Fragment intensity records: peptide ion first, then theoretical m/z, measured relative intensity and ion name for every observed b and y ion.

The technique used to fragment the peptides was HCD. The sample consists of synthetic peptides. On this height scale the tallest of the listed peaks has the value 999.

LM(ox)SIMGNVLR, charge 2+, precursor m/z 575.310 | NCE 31
175.12 [79] y1
261.13 [206] b2
288.20 [36] y2
345.19 [8] y6²⁺
348.16 [150] b3
387.27 [18] y3
445.25 [5] y8²⁺
461.24 [14] b4
501.31 [20] y4
518.77 [30] y9²⁺
558.34 [273] y5
689.38 [515] y6
802.46 [177] y7
862.42 [4] b8
889.49 [999] y8
1036.53 [32] y9

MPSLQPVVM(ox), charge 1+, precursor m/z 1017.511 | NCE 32
166.05 [87] y1
229.10 [72] b2
265.12 [440] y2
316.13 [104] b3
364.19 [36] y3
429.22 [127] b4
461.24 [999] y4
557.28 [440] b5
589.30 [40] y5
654.33 [46] b6
702.39 [6] y6
753.40 [97] b7
852.46 [59] b8
886.47 [13] y8

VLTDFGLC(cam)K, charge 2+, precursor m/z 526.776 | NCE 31
147.11 [91] y1
213.16 [348] b2
307.14 [178] y2
312.66 [9] y5²⁺
314.21 [28] b3
420.23 [34] y3
420.70 [23] y7²⁺
429.23 [11] b4
477.24 [150] y8²⁺
477.25 [150] y4
576.30 [9] b5
624.32 [290] y5
739.34 [178] y6
840.39 [999] y7
953.48 [163] y8

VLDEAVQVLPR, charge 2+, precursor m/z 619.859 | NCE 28
175.12 [53] y1
213.16 [273] b2
272.17 [675] y2
328.19 [176] b3
385.26 [314] y3
457.23 [70] b4
484.32 [230] y4
513.78 [5] y9²⁺
528.27 [202] b5
570.32 [21] y10²⁺
612.38 [615] y5
627.33 [93] b6
711.45 [505] y6
755.39 [103] b7
782.49 [343] y7
854.46 [97] b8
911.53 [231] y8
967.55 [41] b9
1026.56 [999] y9
1139.64 [62] y10

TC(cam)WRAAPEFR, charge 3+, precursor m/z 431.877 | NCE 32
175.12 [211] y1
262.09 [94] b2
274.64 [219] y4²⁺
302.64 [68] b4²⁺
322.19 [724] y2
338.16 [30] b5²⁺
373.67 [6] b6²⁺
422.20 [6] b7²⁺
423.73 [77] y7²⁺
451.23 [175] y3
516.77 [999] y8²⁺
548.28 [596] y4
596.79 [790] y9²⁺
604.27 [55] b4
619.32 [81] y5
675.30 [61] b5
690.36 [167] y6
746.34 [63] b6
843.39 [37] b7

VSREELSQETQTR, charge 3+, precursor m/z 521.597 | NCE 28
175.12 [62] y1
187.11 [24] b2
202.62 [5] y3²⁺
253.14 [71] y4²⁺
276.17 [147] y2
301.15 [65] b5²⁺
317.66 [6] y5²⁺
343.21 [22] b3
357.69 [84] b6²⁺
381.69 [55] y6²⁺
401.21 [130] b7²⁺
404.23 [215] y3
425.21 [53] y7²⁺
465.24 [79] b8²⁺
472.25 [32] b4
481.75 [6] y8²⁺
505.27 [804] y4
529.76 [76] b9²⁺
580.28 [33] b10²⁺
601.29 [501] b5
634.32 [999] y5
644.31 [14] b11²⁺
688.84 [38] y11²⁺
714.38 [660] b6
732.36 [206] y12²⁺
762.37 [397] y6
801.41 [359] b7
849.41 [196] y7
929.47 [174] b8
1058.51 [57] b9
1159.56 [4] b10